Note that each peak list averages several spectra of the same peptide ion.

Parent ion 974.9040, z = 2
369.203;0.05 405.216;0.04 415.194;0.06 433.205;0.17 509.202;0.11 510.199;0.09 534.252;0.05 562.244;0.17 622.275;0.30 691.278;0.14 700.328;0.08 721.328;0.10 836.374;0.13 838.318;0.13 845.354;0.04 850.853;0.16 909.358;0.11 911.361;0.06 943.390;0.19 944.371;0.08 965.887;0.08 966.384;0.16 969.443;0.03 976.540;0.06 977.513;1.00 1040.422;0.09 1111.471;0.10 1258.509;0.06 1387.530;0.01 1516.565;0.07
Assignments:
509.202: y4
622.275: y5
721.328: y6
836.374: y7
1040.422: y9
1111.471: y10
1258.509: y11
1387.530: y12
1516.565: y13
850.853: y15++
433.205: b4
562.244: b5
691.278: b6
838.318: b7
909.358: b8
966.384: b9
369.203: b4-CH4SO
415.194: b4-H2O
845.354: b8-CH4SO
405.216: a4
534.252: a5
965.887: prec-H2O++
Call: M[Oxidation]TAIEEM[Oxidation]AGM[Oxidation]DVLC[Carbamidomethyl]SDK
Certainty: almost certain, 99%
Elemental formula: C76H129N19O32S4; Matched intensity: 59%; Bond coverage: 11 of 16; Residues whose order the peaks leave open: M1-T2, A3-I4, C14-K17

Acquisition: The sample derives from Zea mays. These are CID spectra.